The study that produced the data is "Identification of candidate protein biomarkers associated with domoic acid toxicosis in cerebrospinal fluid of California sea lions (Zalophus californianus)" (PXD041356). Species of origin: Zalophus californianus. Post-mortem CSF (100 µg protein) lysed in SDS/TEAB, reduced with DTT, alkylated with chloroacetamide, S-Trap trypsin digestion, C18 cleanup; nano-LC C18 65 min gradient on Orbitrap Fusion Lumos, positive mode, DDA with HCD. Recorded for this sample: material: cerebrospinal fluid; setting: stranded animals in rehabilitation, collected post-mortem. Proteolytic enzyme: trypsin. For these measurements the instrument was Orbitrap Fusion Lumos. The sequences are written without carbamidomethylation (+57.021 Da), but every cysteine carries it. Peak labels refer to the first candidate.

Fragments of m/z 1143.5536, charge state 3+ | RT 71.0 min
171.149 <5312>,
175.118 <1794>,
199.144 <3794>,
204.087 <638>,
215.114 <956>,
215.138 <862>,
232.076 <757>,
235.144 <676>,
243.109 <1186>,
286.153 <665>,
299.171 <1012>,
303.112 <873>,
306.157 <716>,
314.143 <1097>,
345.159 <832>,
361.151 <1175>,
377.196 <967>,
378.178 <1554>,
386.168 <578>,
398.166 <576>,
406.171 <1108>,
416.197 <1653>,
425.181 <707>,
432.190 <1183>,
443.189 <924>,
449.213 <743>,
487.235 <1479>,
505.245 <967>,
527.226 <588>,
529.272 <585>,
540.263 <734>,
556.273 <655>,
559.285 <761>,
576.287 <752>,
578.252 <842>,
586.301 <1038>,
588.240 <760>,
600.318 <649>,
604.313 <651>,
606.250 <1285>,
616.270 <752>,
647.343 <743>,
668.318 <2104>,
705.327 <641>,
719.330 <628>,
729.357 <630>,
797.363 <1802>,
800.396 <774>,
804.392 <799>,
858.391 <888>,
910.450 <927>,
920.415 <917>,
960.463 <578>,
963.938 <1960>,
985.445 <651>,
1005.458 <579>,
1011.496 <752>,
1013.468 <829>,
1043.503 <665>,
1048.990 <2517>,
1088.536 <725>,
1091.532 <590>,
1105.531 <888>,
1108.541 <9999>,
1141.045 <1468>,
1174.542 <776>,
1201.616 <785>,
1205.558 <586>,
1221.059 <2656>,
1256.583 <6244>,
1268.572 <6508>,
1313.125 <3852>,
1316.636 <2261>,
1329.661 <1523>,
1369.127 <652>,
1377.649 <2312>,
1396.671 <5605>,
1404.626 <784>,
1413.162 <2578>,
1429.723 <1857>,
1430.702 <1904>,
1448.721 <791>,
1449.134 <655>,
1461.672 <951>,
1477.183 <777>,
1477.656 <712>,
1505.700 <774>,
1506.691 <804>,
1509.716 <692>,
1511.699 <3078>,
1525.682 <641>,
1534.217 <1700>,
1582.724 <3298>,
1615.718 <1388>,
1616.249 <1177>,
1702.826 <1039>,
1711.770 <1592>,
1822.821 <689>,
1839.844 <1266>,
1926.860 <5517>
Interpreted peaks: y1 at 175.12, y2 at 306.16, y3 at 377.20, y4 at 540.26, y5 at 668.32, y6 at 797.36, y7 at 910.45, y8 at 1011.50, y9 at 1108.54, y10 at 1268.57, y11 at 1396.67, y12 at 1511.70, y13 at 1582.72, y14 at 1711.77, y15 at 1839.84, y15^2 at 920.42, y16 at 1926.86, y16^2 at 963.94, y17^2 at 1013.47, y18^2 at 1048.99, y19^2 at 1105.53, y20^2 at 1141.05, y21^2 at 1221.06, y22^2 at 1256.58, y23^2 at 1313.13, y24^2 at 1377.65, y25^2 at 1413.16, y27^2 at 1477.18, y28^2 at 1505.70, y29^2 at 1534.22, b2 at 199.14, b7 at 604.31, b9 at 804.39, b26^2 at 1316.64, y9-NH3 at 1091.53, y15-NH3 at 1822.82, y24-NH3^2 at 1369.13, y29-NH3^2 at 1525.68, b7-H2O at 586.30, a2 at 171.15, int TL at 215.14, int AC at 232.08, int GGGA at 243.11, int ACA at 303.11, int IAC at 345.16, int IACA at 416.20, int KCPT at 487.24
Proposed peptide: VVYGGGAAEIACALAVSQEADKCPTLEQYAMR [confident]
Elemental formula: C146H234N40O49S3; Matched intensity: 68%; Backbone bonds with an ion: 29 of 31; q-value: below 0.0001; Residues whose order the peaks leave open: G6-A7